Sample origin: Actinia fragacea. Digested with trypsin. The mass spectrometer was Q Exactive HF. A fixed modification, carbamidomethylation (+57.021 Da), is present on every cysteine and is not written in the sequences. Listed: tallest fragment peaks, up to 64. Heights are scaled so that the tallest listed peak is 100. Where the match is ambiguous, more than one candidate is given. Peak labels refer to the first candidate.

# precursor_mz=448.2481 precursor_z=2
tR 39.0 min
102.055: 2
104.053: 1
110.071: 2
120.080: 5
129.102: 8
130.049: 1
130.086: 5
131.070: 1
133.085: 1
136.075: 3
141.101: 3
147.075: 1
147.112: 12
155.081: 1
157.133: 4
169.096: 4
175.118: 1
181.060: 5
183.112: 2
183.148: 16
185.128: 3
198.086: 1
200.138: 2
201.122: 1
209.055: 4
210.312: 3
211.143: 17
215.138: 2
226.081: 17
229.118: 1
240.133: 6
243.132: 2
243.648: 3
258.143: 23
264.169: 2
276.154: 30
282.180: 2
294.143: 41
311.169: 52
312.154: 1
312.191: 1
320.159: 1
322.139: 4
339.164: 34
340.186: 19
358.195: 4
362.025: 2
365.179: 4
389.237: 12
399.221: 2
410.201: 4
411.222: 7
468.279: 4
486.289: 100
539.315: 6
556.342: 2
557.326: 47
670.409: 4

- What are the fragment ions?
  Imm-E: 102.06
y1-18: 129.10
y1-17: 130.09
internal AP-28: 141.10
y1: 147.11
internal IA-28: 157.13
internal AP: 169.10
internal PL-28: 183.15
internal IA: 185.13
a2: 198.09
b2-17: 209.06
internal PL: 211.14
internal LE-28: 215.14
b2: 226.08
internal LE: 243.13
y4^2+: 243.65
y2-18: 258.14
y2: 276.15
internal IAP: 282.18
a3: 311.17
b3-17: 322.14
b3: 339.16
internal PLE: 340.19
y3: 389.24
b4: 410.20
internal APLE: 411.22
y4-18: 468.28
y4: 486.29
y5-18: 539.32
y5: 557.33
y6: 670.41

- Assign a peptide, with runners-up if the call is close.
  [Gln->pyro-Glu]-QNIAPLEK
Chance of being right: 99%
Other possibilities: -

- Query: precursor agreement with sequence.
  That is an error of +0.6 ppm, since the calculated m/z is 448.2478.

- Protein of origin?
  Major antigen-like (LOC116302485, A0A6P8ILG1, Actinia tenebrosa), residues 479 to 486.

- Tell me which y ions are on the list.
  y1, y2, y3, y4, y5 and y6.